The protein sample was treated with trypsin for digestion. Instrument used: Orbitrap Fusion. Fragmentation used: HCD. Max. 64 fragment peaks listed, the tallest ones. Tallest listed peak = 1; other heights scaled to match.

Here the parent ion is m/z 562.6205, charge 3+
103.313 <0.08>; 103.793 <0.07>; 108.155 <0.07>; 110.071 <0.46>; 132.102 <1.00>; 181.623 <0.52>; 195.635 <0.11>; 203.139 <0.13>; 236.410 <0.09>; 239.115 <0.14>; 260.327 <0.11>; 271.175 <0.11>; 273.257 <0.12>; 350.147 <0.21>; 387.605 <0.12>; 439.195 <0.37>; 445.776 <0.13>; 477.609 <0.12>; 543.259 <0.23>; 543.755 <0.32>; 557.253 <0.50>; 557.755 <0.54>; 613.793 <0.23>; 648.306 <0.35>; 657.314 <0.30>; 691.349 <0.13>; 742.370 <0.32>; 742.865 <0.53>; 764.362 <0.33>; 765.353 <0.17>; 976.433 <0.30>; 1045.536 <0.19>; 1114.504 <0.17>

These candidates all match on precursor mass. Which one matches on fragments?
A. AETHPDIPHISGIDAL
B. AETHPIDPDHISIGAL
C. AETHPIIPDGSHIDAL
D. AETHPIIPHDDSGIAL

B - AETHPIDPDHISIGAL. The number of matched b and y ions is 5 for A, 9 for B, 4 for C and 6 for D.

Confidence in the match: confident, 99%
What each peak is: 132.102 = y(1), 557.755 = b(10)^2+ 13C, 742.865 = b(14)^2+ 13C, 557.253 = b(10)^2+, 110.071 = imm H, 439.195 = b(4), 648.306 = b(12)-18^2+, 764.362 = b(7), 742.370 = b(14)^2+, 657.314 = b(12)^2+, 976.433 = b(9), 613.793 = b(11)^2+, 350.147 = PDH internal, 239.115 = TH internal, 203.139 = y(2)